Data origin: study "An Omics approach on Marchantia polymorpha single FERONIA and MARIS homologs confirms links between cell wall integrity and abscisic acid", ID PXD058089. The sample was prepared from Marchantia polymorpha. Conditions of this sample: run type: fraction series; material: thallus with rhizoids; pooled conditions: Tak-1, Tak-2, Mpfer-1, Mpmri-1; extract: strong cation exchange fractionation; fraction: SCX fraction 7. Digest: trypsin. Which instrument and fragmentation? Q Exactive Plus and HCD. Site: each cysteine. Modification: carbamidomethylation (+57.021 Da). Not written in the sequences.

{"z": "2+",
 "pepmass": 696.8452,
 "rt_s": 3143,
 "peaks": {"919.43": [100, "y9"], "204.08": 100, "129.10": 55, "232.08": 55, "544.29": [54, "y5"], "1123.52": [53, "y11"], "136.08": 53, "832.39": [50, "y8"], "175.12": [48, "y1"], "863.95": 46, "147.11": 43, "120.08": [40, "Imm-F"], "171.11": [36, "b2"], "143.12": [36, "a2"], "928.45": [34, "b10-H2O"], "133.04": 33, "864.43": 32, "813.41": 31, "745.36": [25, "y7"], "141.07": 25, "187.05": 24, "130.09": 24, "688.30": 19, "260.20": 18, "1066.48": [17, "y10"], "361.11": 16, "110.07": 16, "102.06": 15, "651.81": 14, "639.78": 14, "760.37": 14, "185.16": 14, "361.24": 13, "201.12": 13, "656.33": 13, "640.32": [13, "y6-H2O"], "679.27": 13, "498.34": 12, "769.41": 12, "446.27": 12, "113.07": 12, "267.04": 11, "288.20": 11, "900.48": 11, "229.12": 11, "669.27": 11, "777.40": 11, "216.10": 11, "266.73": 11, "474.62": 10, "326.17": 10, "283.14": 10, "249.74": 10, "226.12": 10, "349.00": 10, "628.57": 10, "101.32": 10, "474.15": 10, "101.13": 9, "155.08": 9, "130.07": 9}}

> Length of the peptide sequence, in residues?
14 amino acid residues.

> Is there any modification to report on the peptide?
Negative.

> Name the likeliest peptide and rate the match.
GLVGFSSSNPGTNR, probability 99%

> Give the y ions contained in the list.
y1, y5, y7, y8, y9, y10 and y11.